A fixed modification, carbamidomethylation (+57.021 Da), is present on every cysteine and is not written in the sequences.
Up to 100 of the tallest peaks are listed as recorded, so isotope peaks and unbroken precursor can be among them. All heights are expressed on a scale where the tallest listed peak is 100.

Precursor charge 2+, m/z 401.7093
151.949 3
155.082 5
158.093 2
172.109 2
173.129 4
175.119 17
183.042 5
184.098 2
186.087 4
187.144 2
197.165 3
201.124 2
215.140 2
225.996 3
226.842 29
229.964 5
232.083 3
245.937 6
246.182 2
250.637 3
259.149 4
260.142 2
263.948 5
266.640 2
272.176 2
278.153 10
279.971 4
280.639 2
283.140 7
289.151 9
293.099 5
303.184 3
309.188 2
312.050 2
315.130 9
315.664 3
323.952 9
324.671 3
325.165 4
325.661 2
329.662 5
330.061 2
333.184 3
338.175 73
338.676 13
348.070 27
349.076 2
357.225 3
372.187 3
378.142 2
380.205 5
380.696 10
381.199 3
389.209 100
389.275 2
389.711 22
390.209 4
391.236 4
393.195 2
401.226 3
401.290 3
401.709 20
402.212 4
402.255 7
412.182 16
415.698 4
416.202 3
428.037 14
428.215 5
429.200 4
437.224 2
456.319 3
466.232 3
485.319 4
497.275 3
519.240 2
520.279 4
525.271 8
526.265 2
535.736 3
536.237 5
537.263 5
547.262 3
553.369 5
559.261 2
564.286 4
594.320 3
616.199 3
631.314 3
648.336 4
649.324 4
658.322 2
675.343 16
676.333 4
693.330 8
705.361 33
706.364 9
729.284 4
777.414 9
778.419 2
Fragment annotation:
y2 +MK	278.153
y3 +I	391.236
y4 +E	520.279
y5 +Q	648.336
y5²⁺	324.671
y6 +G	705.361
b2 +PG	155.082
b3 +Q	283.140
b4 +E	412.182
b5 +I	525.271
y2-H2O	260.142
y5-NH3	631.314
y5-H2O²⁺	315.664
prec-NH3²⁺	393.195
prec²⁺	401.709
prec²⁺ iso1	402.212
y6 iso1	706.364
Candidates:
1) PGQEIMK, 0.99
PTMs: none
Formula: C34H59N9O11S
Monoisotopic mass: 801.4055 Da
Matched intensity: 19%
Backbone bonds with an ion: 5 of 6
Precursor neutral mass: 801.404 Da

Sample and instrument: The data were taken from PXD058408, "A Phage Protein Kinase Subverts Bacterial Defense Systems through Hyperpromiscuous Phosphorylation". The sample under study is from Escherichia coli. The sample: material: cells. Proteins were proteolysed with trypsin. Ion dissociation was performed by HCD.